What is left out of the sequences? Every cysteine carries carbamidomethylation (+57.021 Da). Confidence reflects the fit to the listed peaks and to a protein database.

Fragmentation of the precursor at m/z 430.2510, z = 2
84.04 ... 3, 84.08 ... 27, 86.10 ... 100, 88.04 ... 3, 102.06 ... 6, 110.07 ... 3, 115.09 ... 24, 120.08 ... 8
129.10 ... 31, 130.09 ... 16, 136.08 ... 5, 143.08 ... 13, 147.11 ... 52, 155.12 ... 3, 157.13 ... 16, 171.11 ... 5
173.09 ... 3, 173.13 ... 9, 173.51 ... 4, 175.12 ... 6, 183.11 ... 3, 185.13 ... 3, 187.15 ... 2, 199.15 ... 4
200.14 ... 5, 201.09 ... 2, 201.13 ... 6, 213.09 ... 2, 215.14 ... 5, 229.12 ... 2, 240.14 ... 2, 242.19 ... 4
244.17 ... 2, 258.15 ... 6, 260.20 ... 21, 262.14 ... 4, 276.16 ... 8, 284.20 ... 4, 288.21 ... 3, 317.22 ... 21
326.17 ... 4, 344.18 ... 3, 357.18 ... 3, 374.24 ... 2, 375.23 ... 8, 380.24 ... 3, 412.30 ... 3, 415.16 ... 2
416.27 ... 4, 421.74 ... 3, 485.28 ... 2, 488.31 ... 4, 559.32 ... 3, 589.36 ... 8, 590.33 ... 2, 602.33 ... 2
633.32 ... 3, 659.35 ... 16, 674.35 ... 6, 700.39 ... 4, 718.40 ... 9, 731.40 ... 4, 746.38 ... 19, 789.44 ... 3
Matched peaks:
147.11,y1+
262.14,y2+
375.23,y3+
731.40,y7+
485.28,b5+
129.10,y1-H2O+
130.09,y1-NH3+
421.74,parent-NH3++
357.18,GLDA internal
84.08,immonium K-NH3
86.10,immonium L/I
88.04,immonium D
Interpretation: KGLDAIDK [very likely, 95%]
Chemical formula: C37H66N10O13; Monoisotopic mass: 858.4811 Da; Neutral mass: 858.487 Da
Apparently also in the isolation window: AAETLVEK (2+, m/z 430.74): b2+ 143.08, y2+ 276.16, y4+ 488.31, y5+ 589.36, y6+ 718.40, y7+ 789.44

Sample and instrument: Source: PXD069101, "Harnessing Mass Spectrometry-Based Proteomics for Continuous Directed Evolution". The specimen is from Saccharomyces cerevisiae. Sample conditions: method: nano C18 LC, Orbitrap Fusion DDA, label-free. Protease used: trypsin. Which fragmentation method? HCD.